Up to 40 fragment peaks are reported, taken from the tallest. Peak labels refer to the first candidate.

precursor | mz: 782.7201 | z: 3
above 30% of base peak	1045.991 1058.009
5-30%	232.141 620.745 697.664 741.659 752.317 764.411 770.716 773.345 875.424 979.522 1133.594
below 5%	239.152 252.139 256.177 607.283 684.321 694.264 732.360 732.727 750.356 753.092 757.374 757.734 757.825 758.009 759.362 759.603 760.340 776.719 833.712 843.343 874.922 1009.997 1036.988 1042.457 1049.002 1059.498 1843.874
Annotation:
| m/z | ion |
|---|---|
| 1058.009 | b23++ |
| 1045.991 | y23++ |
| 232.141 | y2+ |
| 979.522 | b11+ |
| 875.424 | y19++ M+1 |
| 1133.594 | b13+ |
| 697.664 | y23+++ |
| 1036.988 | y23-H2O++ |
| 1843.874 | b21+ |
| 776.719 | precursor-H2O+++ |
| 607.283 | y12++ |
| 1049.002 | b23-H2O++ |
| 874.922 | y19++ |
| 1042.457 | y10-NH3+ |
| 239.152 | b2-NH3+ |
| 252.139 | y4++ |
| 684.321 | y14++ |
| 256.177 | b2+ |
Shortlist:
1. VRPGGMPGLGGPGPGPGASEDRDGR (highly likely, 90%)
Mods: none | Formula: C96H156N34O33S | Precursor error: +3.8 ppm | Intensity explained: 71% | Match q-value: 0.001 | Protein's organism: Mus musculus | Peptide ends: one end was not made by the enzyme | Stretches of unproven order: V1-R2, P3-M6, P7-G11, P12-G13, P14-D21, R22-D23, G24-R25

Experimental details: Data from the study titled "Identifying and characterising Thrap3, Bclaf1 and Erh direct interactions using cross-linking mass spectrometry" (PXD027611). Source organism: Mus musculus. Experimental condition: strain: mouse embryonic stem cells; material: nuclear extract; treatment: DSSO cross-linking; extract: anti-ARID1A immunoprecipitation, high-pH reversed-phase fractionated. Proteolysis: trypsin. Recorded with CID fragmentation (instrument: Orbitrap Fusion Lumos).